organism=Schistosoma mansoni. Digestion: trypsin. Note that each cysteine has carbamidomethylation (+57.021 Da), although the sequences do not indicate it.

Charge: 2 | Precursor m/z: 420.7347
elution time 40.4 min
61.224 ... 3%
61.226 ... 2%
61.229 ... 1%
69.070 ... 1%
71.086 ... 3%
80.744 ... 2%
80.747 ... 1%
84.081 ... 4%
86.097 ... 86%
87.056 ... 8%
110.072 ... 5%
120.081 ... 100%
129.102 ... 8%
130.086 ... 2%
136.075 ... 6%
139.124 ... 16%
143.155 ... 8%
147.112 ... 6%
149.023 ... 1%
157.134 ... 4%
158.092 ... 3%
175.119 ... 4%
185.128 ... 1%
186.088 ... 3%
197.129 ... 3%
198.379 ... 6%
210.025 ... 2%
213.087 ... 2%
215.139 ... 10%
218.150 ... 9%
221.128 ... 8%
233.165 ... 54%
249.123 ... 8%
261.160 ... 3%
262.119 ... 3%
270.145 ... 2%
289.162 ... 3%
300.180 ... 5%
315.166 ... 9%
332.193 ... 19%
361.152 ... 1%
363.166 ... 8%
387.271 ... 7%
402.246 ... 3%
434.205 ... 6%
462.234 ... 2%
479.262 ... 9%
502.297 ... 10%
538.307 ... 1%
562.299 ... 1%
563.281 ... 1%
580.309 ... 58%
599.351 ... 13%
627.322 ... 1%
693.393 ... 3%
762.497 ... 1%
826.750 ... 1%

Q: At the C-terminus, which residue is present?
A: The residue is lysine (K).

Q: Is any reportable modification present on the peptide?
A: No, none.

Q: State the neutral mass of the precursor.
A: (m/z − 1.00728) × 2 = 839.455 Da.

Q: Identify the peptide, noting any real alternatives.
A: FITFNAK
Posterior probability: 0.99

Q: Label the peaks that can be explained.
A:
84.081  imm K-NH3
86.097  imm L/I
87.056  imm N
120.081  imm F
129.102  y(1)-H2O
130.086  y(1)-NH3
147.112  y(1)
158.092  int. NA-CO
186.088  int. NA
197.129  int. IT-H2O
215.139  int. IT
218.150  y(2)
221.128  int. TF-CO
233.165  a(2)
249.123  int. TF
261.160  b(2)
262.119  int. FN
315.166  y(3)-NH3
332.193  y(3)
363.166  int. TFN
434.205  int. TFNA
462.234  y(4)-NH3
479.262  y(4)
562.299  y(5)-H2O
563.281  y(5)-NH3
580.309  y(5)
693.393  y(6)